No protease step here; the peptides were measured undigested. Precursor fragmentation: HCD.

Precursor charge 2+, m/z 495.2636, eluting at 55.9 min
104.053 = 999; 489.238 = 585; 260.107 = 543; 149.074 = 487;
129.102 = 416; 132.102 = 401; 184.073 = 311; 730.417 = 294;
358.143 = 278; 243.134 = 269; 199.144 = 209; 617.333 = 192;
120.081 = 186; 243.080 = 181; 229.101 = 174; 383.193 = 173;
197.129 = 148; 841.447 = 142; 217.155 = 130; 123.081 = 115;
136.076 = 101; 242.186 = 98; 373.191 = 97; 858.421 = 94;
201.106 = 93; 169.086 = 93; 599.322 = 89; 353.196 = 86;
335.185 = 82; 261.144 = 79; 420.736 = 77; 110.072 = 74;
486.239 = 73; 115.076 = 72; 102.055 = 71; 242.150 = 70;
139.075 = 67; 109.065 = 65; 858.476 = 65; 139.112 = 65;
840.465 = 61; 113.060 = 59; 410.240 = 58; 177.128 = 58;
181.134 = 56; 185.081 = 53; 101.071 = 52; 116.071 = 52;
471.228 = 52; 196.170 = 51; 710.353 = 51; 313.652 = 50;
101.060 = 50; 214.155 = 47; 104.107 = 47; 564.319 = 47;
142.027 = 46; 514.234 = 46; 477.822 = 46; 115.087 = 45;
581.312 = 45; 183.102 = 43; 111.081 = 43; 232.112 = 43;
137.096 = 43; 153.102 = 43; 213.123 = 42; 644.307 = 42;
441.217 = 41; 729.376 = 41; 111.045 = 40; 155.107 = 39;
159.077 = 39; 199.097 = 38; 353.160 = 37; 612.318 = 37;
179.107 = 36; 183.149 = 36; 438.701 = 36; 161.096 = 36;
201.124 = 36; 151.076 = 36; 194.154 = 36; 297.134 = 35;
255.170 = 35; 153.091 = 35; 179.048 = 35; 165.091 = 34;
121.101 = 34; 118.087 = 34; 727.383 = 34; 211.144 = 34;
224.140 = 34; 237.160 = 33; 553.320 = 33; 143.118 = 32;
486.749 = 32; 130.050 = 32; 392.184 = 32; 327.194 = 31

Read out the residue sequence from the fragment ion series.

The precursor, m/z 495.2636 with charge state 2+, has neutral mass 988.513 Da.

y ladder (C-terminus first), start = water + proton (19.018):
y1 132.102: +113.084 = L/I
y2 261.144: +129.042 = E
y3 392.184: +131.040 = M
y4 489.238: +97.054 = P
y5 617.333: +128.095 = K
y6 730.417: +113.084 = L/I
y7 858.476: +128.059 = Q
Going from the last y ion to the whole peptide (MH+): 131.04 = M

b series, reading in from the N-terminus, initial value a proton (1.007):
b2 260.107: +259.100 = a gap consistent with C + R, or M + Q
b3 373.191: +113.084 = L/I
b ion 729.376: +356.185 = unidentified residues
b ion 858.421: +129.045 = E
Step from the final b ion to the whole peptide (MH+ - H2O): 113.09 = L/I

For the matched peptide, MQLKPMEI, the calculated mass is 988.509 Da. Caveat: nothing in these steps tells L from I.

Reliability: 0.99
Identified fragments: 132.102 -> y_1, 261.144 -> y_2, 392.184 -> y_3, 489.238 -> y_4, 617.333 -> y_5, 730.417 -> y_6, 858.476 -> y_7, 260.107 -> b_2, 373.191 -> b_3, 729.376 -> b_6, 858.421 -> b_7, 243.134 -> y_2-H2O, 471.228 -> y_4-H2O, 599.322 -> y_5-H2O, 840.465 -> y_7-H2O, 841.447 -> y_7-NH3, 420.736 -> y_7-H2O 2+, 243.080 -> b_2-NH3, 581.312 -> b_5-NH3, 232.112 -> a_2, 486.749 -> precursor-NH3 2+, 201.106 -> PM-CO internal, 214.155 -> QL-CO internal, 229.101 -> PM internal, 242.150 -> QL internal, 242.186 -> LK internal, 358.143 -> PME internal, 486.239 -> KPME internal, 101.071 -> immonium Q, 102.055 -> immonium E, 104.053 -> immonium M